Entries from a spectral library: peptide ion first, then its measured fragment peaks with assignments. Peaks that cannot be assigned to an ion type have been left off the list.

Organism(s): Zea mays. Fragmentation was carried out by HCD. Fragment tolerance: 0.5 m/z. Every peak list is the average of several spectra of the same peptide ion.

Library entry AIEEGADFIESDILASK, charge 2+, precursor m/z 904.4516
• 130.08,13 [y1-NH3]
• 147.20,31 [y1]
• 157.14,100 [a2]
• 185.20,64 [b2]
• 216.23,19 [y2-H2O]
• 234.17,28 [y2]
• 286.16,16 [a3]
• 305.24,40 [y3]
• 314.28,26 [b3]
• 400.30,15 [y4-H2O]
• 418.32,47 [y4]
• 443.29,19 [b4]
• 500.33,13 [b5]
• 531.43,27 [y5]
• 646.50,20 [y6]
• 733.50,43 [y7]
• 844.55,15 [y8-H2O]
• 862.53,81 [y8]
• 863.51,28 [y8 isotope]
• 975.66,61 [y9]
• 976.67,23 [y9 isotope]
• 1122.61,49 [y10]
• 1123.71,21 [y10 isotope]
• 1237.68,51 [y11]
• 1238.77,28 [y11 isotope]
• 1308.81,19 [y12]
• 1365.83,56 [y13]
• 1366.83,27 [y13 isotope]
• 1494.90,17 [y14]
Confidence in the match: 0.99

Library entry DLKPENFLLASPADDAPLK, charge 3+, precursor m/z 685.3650
• 428.38,31 [y4]
• 457.41,10 [y9^2]
• 543.41,15 [y5]
• 544.44,5 [y5 isotope]
• 583.43,7 [b5]
• 697.47,37 [b6]
• 729.51,42 [y7]
• 730.52,15 [y7 isotope]
• 826.57,100 [y8]
• 827.55,41 [y8 isotope]
• 844.50,72 [b7]
• 913.55,54 [y9 or y17^2]
• 939.61,6 [b8-H2O]
• 940.62,14 [b8-NH3]
• 941.62,10 [b8-NH3 isotope]
• 957.64,46 [b8]
• 958.61,19 [b8 isotope]
• 966.57,10 [y10-H2O]
• 984.59,45 [y10]
• 985.58,17 [y10 isotope]
• 1070.64,9 [b9]
• 1097.66,23 [y11]
• 1098.64,9 [y11 isotope]
Confidence in the match: 0.99

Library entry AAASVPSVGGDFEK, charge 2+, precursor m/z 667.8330
• 143.04,15 [b2]
• 147.14,4 [y1]
• 214.18,6 [b3]
• 258.22,4 [y2-H2O]
• 276.25,2 [y2]
• 283.18,29 [b4-H2O]
• 301.12,8 [b4]
• 372.22,4 [a5]
• 382.23,12 [b5-H2O]
• 383.33,2 [b5-H2O isotope]
• 400.33,3 [b5]
• 423.27,5 [y3]
• 468.46,9 [y9^2]
• 538.35,3 [y4]
• 595.45,4 [y5]
• 652.34,14 [y6]
• 653.44,3 [y6 isotope]
• 751.46,9 [y7]
• 838.53,9 [y8]
• 917.50,6 [y9-H2O]
• 918.61,2 [y9-H2O isotope]
• 935.55,100 [y9]
• 936.50,29 [y9 isotope]
• 1034.63,4 [y10]
• 1035.62,2 [y10 isotope]
• 1121.67,4 [y11]
• 1192.68,2 [y12]
Confidence in the match: 0.99

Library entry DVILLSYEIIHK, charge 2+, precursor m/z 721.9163
• 136.03,39 [Imm-Y]
• 147.10,18 [y1]
• 187.14,65 [a2]
• 215.16,83 [b2]
• 266.22,33 [y2-H2O]
• 284.21,58 [y2]
• 328.24,100 [b3]
• 397.29,21 [y3]
• 441.35,36 [b4]
• 442.28,11 [b4 isotope]
• 510.48,14 [y4]
• 639.48,15 [y5]
• 802.53,19 [y6]
• 889.56,75 [y7]
• 890.54,39 [y7 isotope]
• 1002.66,61 [y8]
• 1003.67,45 [y8 isotope]
• 1115.74,36 [y9]
• 1116.74,26 [y9 isotope]
Confidence in the match: 0.99